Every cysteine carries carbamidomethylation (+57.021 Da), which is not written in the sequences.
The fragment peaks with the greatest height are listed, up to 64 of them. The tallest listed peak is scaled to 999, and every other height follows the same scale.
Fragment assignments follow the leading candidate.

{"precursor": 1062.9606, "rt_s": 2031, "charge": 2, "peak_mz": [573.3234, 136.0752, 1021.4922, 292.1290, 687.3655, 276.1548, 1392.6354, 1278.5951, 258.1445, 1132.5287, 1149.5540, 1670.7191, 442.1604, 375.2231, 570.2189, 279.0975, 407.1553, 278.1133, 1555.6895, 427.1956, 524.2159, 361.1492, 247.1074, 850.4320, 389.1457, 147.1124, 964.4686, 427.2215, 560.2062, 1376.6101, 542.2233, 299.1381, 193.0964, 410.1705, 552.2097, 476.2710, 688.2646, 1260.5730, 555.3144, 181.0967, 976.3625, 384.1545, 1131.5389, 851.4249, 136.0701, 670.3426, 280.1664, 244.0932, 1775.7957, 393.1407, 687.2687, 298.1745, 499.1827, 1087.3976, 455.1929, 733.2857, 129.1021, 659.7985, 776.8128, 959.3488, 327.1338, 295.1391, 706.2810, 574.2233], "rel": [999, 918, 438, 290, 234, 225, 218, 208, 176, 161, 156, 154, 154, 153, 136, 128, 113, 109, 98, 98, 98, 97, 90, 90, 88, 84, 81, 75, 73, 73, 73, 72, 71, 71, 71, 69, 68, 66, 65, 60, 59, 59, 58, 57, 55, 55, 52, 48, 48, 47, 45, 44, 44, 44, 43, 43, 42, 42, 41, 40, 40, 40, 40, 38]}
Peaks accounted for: 147.1124 = y1 +K, 276.1548 = y2 +E, 375.2231 = y3 +V, 476.2710 = y4 +T, 573.3234 = y5 +P, 687.3655 = y6 +N, 850.4320 = y7 +Y, 964.4686 = y8 +N, 1021.4922 = y9 +G, 1149.5540 = y10 +Q, 1278.5951 = y11 +E, 1392.6354 = y12 +N, 1555.6895 = y13 +Y, 1670.7191 = y14 +D, 292.1290 = b3 +AGY, 455.1929 = b4 +Y, 570.2189 = b5 +D, 733.2857 = b6 +Y, 976.3625 = b8 +NE, 129.1021 = y1-18, 258.1445 = y2-18, 555.3144 = y5-18, 670.3426 = y6-17, 1131.5389 = y10-18, 1132.5287 = y10-17, 1260.5730 = y11-18, 552.2097 = b5-18, 959.3488 = b8-17, 1087.3976 = b9-17, 427.1956 = a4, 542.2233 = a5, 244.0932 = internal NE, 278.1133 = internal YN, 279.0975 = internal YD, 280.1664 = internal PTV-18, 298.1745 = internal PTV, 299.1381 = internal YY-28, 327.1338 = internal YY, 384.1545 = internal GYY, 389.1457 = internal YNE-18, 393.1407 = internal DYN, 407.1553 = internal YNE, 442.1604 = internal YYD, 499.1827 = internal GYYD, 136.0752 = imm Y
Possible identities:
1. AGYYDYNEQGNYNPTVEK - almost certain
Modifications: none
Molecular formula: C94H129N23O34
Monoisotopic mass: 2123.9072 Da
Backbone bonds with an ion: 15 of 17
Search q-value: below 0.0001
Order not shown by the fragments: A1-Y3

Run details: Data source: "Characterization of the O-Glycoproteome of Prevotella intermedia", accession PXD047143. The sample is from Prevotella intermedia ATCC 25611 = DSM 20706. Sample conditions: strain: ATCC 25611. Cleaved with trypsin. Spectrometer: Orbitrap Fusion Lumos.